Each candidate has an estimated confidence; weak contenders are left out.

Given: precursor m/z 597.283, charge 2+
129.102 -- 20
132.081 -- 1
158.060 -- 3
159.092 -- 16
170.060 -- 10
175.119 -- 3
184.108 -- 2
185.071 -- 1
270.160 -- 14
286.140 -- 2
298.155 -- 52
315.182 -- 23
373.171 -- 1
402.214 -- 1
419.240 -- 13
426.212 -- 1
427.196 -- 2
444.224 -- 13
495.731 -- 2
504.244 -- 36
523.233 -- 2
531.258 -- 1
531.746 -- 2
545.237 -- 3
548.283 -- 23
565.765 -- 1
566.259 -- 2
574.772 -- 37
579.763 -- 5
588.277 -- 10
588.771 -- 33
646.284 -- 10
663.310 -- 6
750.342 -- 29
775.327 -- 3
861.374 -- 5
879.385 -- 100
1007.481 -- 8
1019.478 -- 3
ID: WKESDEPFR
Match confidence: 0.99
Elemental formula: C54H76N14O17 | Calculated monoisotopic mass: 1192.5513 Da | Explained intensity: 78% | Measured neutral mass: 1192.551 Da
Peak annotations:
y(7) 879.39
b(2)-NH3 298.16
y(8)^2 504.24
precursor-NH3^2 588.77
y(6) 750.34
y(4) 548.28
b(2) 315.18
imm(W) 159.09
y(3) 419.24
b(3) 444.22
precursor-H2O^2 588.28
b(5) 646.28
y(8) 1007.48
y(5) 663.31
y(7)-H2O 861.37
y(1) 175.12
b(6) 775.33
y(8)-NH3^2 495.73
b(3)-NH3 427.20
b(4) 531.26
b(3)-H2O 426.21
y(3)-NH3 402.21

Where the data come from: Sample details: run type: standard. Dissociation method: HCD. Sample: chemically synthesised peptides.